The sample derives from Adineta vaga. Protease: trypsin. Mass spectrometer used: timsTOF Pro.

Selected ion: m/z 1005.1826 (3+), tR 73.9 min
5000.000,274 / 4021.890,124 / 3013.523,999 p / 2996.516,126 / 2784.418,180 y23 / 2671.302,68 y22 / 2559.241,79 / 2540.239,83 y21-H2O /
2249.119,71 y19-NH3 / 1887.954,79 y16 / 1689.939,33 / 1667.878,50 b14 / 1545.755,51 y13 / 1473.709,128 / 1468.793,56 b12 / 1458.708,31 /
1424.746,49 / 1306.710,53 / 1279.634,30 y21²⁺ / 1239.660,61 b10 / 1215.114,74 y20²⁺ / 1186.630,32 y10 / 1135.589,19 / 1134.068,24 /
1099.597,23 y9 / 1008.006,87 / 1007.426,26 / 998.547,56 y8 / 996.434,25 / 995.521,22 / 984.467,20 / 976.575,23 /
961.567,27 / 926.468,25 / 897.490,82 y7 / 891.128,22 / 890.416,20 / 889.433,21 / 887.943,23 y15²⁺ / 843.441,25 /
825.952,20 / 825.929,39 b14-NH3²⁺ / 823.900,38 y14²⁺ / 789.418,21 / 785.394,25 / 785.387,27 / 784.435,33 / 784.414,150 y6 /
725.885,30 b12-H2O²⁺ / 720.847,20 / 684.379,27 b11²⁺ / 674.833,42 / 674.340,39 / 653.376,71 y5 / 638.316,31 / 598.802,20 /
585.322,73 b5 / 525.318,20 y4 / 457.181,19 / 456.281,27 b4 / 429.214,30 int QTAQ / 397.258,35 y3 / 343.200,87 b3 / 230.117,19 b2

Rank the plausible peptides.
TQLIEYQHILQTAQC[+57.0215]STTIMQQHLK
How sure: secure, 99%

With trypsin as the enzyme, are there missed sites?
No missed cleavages.